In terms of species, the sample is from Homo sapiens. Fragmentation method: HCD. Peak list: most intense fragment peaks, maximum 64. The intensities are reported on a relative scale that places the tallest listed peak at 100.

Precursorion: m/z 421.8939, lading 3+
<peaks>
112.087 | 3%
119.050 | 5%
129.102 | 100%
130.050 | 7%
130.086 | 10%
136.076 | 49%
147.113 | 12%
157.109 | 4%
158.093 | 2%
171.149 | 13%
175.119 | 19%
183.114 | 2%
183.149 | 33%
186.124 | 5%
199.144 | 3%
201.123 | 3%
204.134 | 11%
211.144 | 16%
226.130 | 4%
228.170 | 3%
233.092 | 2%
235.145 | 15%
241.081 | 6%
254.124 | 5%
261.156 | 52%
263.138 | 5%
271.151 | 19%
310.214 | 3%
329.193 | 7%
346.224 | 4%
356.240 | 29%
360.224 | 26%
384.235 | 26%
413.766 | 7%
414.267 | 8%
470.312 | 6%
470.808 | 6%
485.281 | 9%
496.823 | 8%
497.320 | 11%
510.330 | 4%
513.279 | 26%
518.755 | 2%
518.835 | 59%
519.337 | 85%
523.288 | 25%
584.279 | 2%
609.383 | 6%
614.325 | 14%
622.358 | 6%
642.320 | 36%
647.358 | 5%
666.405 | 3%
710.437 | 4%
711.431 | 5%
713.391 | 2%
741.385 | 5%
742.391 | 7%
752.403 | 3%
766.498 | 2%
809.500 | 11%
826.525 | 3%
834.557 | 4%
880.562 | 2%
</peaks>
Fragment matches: 147.11: y1+ +K | 204.13: y2+ +G | 261.16: y3+ +G | 360.22: y4+ +V | 523.29: y5+ +Y | 622.36: y6+ +V | 271.15: b2+ +RN | 384.24: b3+ +I | 513.28: b4+ +E | 642.32: b5+ +E | 741.39: b6+ +V | 129.10: y1-H2O+ | 130.09: y1-NH3+ | 186.12: y2-H2O+ | 254.12: b2-NH3+ | 356.24: a3+ | 485.28: a4+ | 614.33: a5+ | 713.39: a6+ | 112.09: R-NH3 immonium | 136.08: Y immonium
Candidate peptides:
1. RNIEEVYVGGK 0.99
Modifications: none | Elemental formula: C55H90N16O18 | Explained intensity: 53% | Backbone bonds with an ion: 9 of 10 | Taxon: Homo sapiens